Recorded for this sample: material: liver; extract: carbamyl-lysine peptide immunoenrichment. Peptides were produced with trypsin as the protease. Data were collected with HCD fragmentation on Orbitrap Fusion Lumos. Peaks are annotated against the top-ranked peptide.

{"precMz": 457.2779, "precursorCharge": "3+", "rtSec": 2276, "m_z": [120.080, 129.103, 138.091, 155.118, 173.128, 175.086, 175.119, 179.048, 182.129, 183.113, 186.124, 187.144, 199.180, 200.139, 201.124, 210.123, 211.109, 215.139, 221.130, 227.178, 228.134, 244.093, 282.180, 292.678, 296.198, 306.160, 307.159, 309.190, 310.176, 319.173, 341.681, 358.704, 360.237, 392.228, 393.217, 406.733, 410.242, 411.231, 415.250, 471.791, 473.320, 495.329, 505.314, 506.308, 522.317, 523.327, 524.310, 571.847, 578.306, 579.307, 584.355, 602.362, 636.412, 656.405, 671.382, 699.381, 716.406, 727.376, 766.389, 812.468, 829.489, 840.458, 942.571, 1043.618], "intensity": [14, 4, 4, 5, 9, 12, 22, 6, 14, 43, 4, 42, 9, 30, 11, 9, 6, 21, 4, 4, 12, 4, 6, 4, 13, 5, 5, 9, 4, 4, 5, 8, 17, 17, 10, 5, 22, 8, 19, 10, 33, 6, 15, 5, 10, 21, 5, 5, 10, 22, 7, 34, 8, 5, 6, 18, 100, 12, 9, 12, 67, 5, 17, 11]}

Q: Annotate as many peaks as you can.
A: 175.119 (y1) | 360.237 (y2) | 473.320 (y3) | 602.362 (y4) | 716.406 (y5) | 358.704 (y5^2+) | 829.489 (y6) | 415.250 (y6^2+) | 942.571 (y7) | 471.791 (y7^2+) | 1043.618 (y8) | 522.317 (y8^2+) | 571.847 (y9^2+) | 228.134 (b2) | 584.355 (y4-H2O) | 292.678 (y4-H2O^2+) | 699.381 (y5-NH3) | 812.468 (y6-NH3) | 406.733 (y6-NH3^2+) | 210.123 (b2-H2O) | 211.109 (b2-NH3) | 309.190 (b3-H2O) | 310.176 (b3-NH3) | 410.242 (b4-H2O) | 523.327 (b5-H2O) | 524.310 (b5-NH3) | 636.412 (b6-H2O) | 200.139 (a2) | 173.128 (internal VT-CO) | 183.113 (internal VT-H2O) | 187.144 (internal TL-CO) | 199.180 (internal LL-CO) | 201.124 (internal VT) | 215.139 (internal TL) | 227.178 (internal LL) | 244.093 (internal NE)

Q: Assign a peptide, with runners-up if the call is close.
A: QVVTLLNELK[Carbamidomethyl]R, 90%